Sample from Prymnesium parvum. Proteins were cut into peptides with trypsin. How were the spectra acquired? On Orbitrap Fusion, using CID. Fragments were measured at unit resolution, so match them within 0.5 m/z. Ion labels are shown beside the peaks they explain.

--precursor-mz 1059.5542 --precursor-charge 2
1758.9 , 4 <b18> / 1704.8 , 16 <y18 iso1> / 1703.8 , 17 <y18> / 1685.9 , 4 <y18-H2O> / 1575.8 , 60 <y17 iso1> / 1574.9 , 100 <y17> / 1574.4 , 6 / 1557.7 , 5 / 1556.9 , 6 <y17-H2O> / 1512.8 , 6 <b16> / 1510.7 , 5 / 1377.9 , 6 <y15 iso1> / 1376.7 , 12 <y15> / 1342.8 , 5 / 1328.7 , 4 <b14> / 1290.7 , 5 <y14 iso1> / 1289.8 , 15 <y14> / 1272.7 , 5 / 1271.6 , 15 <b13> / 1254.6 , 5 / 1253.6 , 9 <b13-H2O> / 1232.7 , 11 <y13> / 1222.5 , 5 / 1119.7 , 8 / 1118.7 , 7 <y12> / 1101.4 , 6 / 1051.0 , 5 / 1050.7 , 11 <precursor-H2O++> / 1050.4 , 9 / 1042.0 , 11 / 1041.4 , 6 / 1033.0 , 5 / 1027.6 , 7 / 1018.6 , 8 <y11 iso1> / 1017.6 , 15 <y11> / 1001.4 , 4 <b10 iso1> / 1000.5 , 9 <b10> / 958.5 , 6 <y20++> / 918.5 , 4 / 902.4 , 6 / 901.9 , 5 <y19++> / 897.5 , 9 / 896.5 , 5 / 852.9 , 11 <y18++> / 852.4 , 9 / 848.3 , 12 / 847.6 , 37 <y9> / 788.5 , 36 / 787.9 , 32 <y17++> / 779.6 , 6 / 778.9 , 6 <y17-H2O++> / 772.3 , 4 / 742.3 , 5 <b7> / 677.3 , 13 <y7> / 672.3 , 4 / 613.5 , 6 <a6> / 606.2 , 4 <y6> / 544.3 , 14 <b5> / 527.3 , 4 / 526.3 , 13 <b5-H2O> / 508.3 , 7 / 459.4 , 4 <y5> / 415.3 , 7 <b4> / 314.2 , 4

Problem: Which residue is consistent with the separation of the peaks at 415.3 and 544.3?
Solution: Delta = 129.0; match: glutamate (E) (residue mass 129.0).

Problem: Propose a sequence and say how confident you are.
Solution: TTLVEPTSGNTGIGLAM(ox)VAAAK
Assignment confidence: 99%
Lower-ranked matches: n/a

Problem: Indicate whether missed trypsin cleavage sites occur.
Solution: None.

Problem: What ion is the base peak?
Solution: For m/z 1574.9, the assignment is y17: the last 17 residues (PTSGNTGIGLAMVAAAK), charge 1+.